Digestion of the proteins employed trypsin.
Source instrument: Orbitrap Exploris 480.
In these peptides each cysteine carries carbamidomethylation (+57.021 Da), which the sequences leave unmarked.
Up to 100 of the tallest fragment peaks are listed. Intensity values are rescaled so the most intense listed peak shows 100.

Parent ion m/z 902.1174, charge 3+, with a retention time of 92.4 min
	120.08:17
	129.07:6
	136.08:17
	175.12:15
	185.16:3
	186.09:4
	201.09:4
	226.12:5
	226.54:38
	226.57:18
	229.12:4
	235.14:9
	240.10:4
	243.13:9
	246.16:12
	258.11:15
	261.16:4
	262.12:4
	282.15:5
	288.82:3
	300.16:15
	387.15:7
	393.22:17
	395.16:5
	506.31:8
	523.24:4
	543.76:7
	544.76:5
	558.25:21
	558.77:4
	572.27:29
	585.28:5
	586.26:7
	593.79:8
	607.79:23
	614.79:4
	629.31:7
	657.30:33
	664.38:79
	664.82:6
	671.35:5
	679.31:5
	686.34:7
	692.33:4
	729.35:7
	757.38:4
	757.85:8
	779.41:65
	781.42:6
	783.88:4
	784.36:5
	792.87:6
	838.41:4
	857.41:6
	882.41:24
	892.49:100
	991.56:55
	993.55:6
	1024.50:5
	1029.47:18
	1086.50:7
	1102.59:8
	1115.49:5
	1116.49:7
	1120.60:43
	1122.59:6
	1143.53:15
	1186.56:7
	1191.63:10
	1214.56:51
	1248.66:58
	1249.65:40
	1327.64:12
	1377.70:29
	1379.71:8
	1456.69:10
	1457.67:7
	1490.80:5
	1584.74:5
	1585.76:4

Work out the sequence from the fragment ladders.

The neutral mass is 2703.330 Da for the 3+ precursor at m/z 902.1174.

In the y series, reading runs from the C-terminus and begins at water plus a proton (19.018):
y1 175.12: +156.10 = R
y2 246.16: +71.04 = A
y3 393.22: +147.06 = F
y4 506.31: +113.09 = L/I
y6 664.38: +158.07 = tentatively A + S, or G + T, order unknown
y7 779.41: +115.03 = D
y8 892.49: +113.08 = L/I
y9 991.56: +99.07 = V
y10 1120.60: +129.04 = E
y11 1191.63: +71.03 = A
y12 1248.66: +57.03 = G
y13 1377.70: +129.04 = E
y14 1490.80: +113.10 = L/I
Difference between MH+ and the last y ion: 1213.54 = an open gap

Starting from a proton (1.007), the b series reads from the N-terminus:
b ion 586.26: +585.25 = an open gap
b ion 657.30: +71.04 = A
b ion 882.41: +225.11 = tentatively P + Q, order unknown
b ion 1029.47: +147.06 = F
b ion 1086.50: +57.03 = G
b ion 1143.53: +57.03 = G
b ion 1214.56: +71.03 = A
b ion 1327.64: +113.08 = L/I
b ion 1456.69: +129.05 = E
b ion 1584.74: +128.05 = tentatively Q, or A + G, order unknown

Partial sequence: [gap 585.25]A[gap 225.11]FGGALEGAEVLD[gap 158.07]LFAR. Read L as L or I.

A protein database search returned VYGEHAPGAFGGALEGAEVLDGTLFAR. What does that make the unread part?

585.25 = VYGEH (calculated 585.255)
225.11 = PGA (calculated 225.111)
158.07 = GT (calculated 158.069)
Its calculated mass is 2703.329 Da, and the precursor gives 2703.330.

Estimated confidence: firm
Peak labels: 175.12 [y1]; 246.16 [y2]; 393.22 [y3]; 506.31 [y4]; 664.38 [y6]; 779.41 [y7]; 892.49 [y8]; 991.56 [y9]; 1120.60 [y10]; 1191.63 [y11]; 1248.66 [y12]; 1377.70 [y13]; 1490.80 [y14]; 781.42 [y15++]; 586.26 [b5]; 657.30 [b6]; 882.41 [b9]; 1029.47 [b10]; 1086.50 [b11]; 543.76 [b11++]; 1143.53 [b12]; 572.27 [b12++]; 1214.56 [b13]; 607.79 [b13++]; 1327.64 [b14]; 1456.69 [b15]; 1584.74 [b17]; 792.87 [b17++]; 857.41 [b18++]; 1102.59 [y10-H2O]; 783.88 [b17-H2O++]; 235.14 [a2]; 629.31 [a6]; 129.07 [int(GA)]; 186.09 [int(GGA)]; 201.09 [int(AE)]; 226.12 [int(APG)]; 229.12 [int(EV)]; 243.13 [int(LE)]; 258.11 [int(EGA)]; 261.16 [int(LF)]; 262.12 [int(FGG)]; 300.16 [int(LEG)]; 387.15 [int(EGAE)]; 120.08 [imm. F]; 136.08 [imm. Y]